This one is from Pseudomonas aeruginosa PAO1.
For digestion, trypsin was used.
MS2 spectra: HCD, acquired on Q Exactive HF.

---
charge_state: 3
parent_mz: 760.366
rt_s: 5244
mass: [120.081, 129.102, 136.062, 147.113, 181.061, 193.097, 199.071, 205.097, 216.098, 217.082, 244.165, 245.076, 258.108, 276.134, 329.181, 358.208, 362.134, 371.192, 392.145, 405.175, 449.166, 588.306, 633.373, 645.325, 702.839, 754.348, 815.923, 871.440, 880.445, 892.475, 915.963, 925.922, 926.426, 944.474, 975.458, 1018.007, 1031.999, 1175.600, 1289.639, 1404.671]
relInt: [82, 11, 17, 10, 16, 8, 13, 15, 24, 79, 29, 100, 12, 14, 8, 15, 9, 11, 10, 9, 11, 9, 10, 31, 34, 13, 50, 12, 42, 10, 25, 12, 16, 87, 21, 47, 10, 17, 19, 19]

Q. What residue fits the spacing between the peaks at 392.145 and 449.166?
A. A difference of 57.021 is observed; it matches glycine (G), residue mass 57.021.

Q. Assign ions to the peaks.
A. 120.081 [Imm-F], 129.102 [y1-H2O], 147.113 [y1], 205.097 [int. FG], 217.082 [a2], 244.165 [y2], 245.076 [b2], 258.108 [int. GAE], 276.134 [int. QF], 358.208 [y3], 371.192 [int. GAEL], 392.145 [b3], 405.175 [int. EFGA], 449.166 [b4], 588.306 [y9++], 633.373 [y5], 645.325 [y11++], 702.839 [y12++], 815.923 [y14++], 871.440 [y15-H2O++], 880.445 [y15++], 892.475 [y7], 915.963 [y16++], 944.474 [y17++], 1018.007 [y18++], 1175.600 [y9], 1289.639 [y11], 1404.671 [y12]

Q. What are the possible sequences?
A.
1. DEFGAELLDGGPWMQFKNPK [99%]